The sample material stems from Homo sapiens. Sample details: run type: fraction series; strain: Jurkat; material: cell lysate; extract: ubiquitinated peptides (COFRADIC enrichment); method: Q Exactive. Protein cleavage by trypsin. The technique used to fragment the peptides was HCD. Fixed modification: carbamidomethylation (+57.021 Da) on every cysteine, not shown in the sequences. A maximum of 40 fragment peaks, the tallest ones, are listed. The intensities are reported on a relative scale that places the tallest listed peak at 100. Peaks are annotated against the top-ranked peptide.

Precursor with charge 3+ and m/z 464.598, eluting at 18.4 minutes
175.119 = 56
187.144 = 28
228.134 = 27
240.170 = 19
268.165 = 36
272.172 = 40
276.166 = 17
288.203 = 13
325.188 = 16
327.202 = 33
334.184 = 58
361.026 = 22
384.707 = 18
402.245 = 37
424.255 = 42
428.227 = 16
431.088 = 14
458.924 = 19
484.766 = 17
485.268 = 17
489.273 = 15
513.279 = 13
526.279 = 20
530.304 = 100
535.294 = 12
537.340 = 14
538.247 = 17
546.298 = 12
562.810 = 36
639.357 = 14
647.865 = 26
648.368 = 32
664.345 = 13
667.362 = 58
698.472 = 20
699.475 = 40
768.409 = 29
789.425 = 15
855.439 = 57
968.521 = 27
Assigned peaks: 175.119 y1 +R; 288.203 y2 +I; 402.245 y3 +N; 530.304 y4 +Q; 667.362 y5 +H; 334.184 y5²⁺; 768.409 y6 +T; 384.707 y6²⁺; 855.439 y7 +S; 428.227 y7²⁺; 968.521 y8 +L; 484.766 y8²⁺; 562.810 y10²⁺ +GV; 268.165 b2 +(+42.01)-PK; 325.188 b3 +G; 424.255 b4 +V; 537.340 b5 +L; 513.279 y4-NH3; 240.170 a2; 458.924 parent-NH3³⁺; 228.134 int NI; 485.268 y8²⁺ 13C
Rank 1: (+42.01)-PKGVLSTHQNIR
Confidence: 95%
Could also be: n/a
Modifications: acetylation on the N-terminus
Bonds covered: 10 of 11
Order not fixed by the main ion series: P1-K2